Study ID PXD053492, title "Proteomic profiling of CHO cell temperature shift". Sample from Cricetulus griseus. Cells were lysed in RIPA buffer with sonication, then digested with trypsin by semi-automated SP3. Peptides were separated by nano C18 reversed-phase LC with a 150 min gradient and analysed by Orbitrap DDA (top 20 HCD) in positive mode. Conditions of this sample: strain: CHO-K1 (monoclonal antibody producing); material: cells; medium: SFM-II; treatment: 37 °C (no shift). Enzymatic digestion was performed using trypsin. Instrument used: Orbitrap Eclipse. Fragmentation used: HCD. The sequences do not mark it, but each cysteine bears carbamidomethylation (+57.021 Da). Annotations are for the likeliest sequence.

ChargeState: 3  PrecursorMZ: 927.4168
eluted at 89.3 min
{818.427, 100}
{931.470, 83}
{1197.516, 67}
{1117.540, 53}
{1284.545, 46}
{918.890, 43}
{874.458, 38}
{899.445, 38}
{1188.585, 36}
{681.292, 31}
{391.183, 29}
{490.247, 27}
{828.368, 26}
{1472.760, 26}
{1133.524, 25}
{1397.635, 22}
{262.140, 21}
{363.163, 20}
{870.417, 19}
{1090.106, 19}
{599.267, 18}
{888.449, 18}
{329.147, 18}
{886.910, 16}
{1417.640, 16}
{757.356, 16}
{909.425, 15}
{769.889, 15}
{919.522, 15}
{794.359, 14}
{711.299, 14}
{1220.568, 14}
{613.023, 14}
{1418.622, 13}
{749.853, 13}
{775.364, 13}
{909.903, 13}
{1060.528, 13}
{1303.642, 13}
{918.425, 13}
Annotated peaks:
ion	m/z
y9+	931.470
y11+	1117.540
y8+	874.458
y12+	1188.585
y3+	391.183
y4+	490.247
y2+	262.140
b10-H2O+	870.417
b10+	888.449
b4-H2O+	329.147
y15+	1417.640
b9-H2O+	757.356
b9+	775.364
y10+	1060.528
Rank 1: TSASASAQALLSCDGGDAGEGPSSLVEDK (probable)
Modified residues: only the fixed ones
Chemical formula: C111H182N32O49S
Calculated mass: 2779.2454 Da
Intensity explained: 38%
Species: Cricetulus griseus
Precursor neutral mass: 2779.229 Da